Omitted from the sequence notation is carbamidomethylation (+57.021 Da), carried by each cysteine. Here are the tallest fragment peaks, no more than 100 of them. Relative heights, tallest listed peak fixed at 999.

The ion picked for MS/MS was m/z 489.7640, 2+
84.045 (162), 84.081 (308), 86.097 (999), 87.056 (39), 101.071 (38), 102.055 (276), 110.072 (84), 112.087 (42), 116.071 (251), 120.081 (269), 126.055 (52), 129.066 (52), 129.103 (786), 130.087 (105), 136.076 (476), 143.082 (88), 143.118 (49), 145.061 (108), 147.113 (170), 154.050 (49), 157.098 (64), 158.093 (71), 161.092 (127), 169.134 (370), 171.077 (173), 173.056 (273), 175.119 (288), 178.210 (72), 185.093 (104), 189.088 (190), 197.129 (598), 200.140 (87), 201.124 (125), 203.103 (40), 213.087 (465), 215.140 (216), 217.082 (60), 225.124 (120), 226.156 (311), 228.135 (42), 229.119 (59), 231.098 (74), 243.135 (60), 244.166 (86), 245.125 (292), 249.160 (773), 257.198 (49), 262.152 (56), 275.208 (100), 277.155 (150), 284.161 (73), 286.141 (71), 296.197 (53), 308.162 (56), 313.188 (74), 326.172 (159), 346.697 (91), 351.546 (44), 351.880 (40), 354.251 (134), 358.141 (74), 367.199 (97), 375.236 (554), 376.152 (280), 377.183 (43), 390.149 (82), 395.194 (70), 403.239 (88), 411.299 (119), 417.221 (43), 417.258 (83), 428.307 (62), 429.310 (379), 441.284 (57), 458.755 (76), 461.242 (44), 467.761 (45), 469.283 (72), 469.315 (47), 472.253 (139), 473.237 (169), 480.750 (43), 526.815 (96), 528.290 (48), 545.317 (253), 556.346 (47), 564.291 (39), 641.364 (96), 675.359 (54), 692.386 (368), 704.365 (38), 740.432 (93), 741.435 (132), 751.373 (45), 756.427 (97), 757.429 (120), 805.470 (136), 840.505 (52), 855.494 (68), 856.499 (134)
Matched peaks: none made
Best candidate: no peptide assigned

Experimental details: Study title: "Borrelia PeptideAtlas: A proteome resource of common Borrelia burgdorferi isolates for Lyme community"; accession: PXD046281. Derived from Borreliella burgdorferi. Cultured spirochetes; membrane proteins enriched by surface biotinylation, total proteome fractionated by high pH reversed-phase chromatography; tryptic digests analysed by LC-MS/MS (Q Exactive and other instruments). Recorded for this sample: run type: fraction series; strain: B31-5A4; extract: total proteome, high pH reversed-phase fractionation; fraction: fraction 13.